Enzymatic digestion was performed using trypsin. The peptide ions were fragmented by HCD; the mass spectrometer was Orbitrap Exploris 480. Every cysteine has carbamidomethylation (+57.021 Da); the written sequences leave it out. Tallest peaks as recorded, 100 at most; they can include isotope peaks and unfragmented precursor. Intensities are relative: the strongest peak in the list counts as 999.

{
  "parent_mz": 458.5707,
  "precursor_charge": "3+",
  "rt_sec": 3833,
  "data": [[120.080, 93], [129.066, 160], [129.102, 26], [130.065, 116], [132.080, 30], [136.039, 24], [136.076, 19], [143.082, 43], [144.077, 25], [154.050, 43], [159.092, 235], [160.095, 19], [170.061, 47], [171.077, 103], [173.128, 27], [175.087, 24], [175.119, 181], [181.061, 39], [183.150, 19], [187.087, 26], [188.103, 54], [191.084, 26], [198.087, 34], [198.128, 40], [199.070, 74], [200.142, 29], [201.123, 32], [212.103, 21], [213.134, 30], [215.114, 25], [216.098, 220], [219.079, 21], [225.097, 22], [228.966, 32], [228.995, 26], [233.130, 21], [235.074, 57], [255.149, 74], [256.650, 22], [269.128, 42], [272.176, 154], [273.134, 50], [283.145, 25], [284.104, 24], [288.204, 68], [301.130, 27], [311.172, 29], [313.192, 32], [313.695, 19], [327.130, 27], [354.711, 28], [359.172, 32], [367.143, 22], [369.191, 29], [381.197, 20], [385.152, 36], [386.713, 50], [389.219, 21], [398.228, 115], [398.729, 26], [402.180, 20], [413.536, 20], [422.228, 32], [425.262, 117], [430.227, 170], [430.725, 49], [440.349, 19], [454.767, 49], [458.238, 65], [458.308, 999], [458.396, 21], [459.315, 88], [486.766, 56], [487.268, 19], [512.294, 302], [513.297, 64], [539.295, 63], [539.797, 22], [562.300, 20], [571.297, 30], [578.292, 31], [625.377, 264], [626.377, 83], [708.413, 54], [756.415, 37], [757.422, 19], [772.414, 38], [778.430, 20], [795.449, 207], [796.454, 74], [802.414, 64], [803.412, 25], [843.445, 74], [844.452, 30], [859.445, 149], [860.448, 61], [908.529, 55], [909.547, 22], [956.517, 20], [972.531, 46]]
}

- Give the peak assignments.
  159.09,W immonium
160.10,W immonium M+1
173.13,internal-LS-CO
175.12,y1
188.10,a2
198.09,b2-H2O
199.07,b2-NH3
201.12,internal-LS
213.13,y3²⁺
216.10,b2
225.10,internal-SH
235.07,internal-SM[Oxidation]
256.65,y4²⁺
273.13,internal-NW-CO
288.20,y2
301.13,internal-NW
313.19,y5²⁺
313.70,y5²⁺ M+1
354.71,y6-CH4SO²⁺
385.15,b3-NH3
386.71,y6²⁺
398.23,y7-CH4SO²⁺
398.73,y7-CH4SO²⁺ M+1
402.18,b3
425.26,y3
430.23,y7²⁺
430.73,y7²⁺ M+1
454.77,y8-CH4SO²⁺
486.77,y8²⁺
487.27,y8²⁺ M+1
512.29,y4
513.30,y4 M+1
571.30,y9-NH3²⁺
625.38,y5
626.38,y5 M+1
708.41,y6-CH4SO
772.41,y6
795.45,y7-CH4SO
796.45,y7-CH4SO M+1
859.45,y7
860.45,y7 M+1
908.53,y8-CH4SO
972.53,y8

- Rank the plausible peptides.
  {"TNWLSM[Oxidation]LSHLR": "99%"}

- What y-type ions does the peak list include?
  y1, y2, y3, y4, y5, y6, y7 and y8.

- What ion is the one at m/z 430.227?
  The identity of the m/z 430.227 peak is y7²⁺: the last 7 residues (SMLSHLR), charge 2+.

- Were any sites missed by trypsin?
  It has none.

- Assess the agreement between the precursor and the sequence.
  m/z (calc) = 458.5713; error = -1.4 ppm.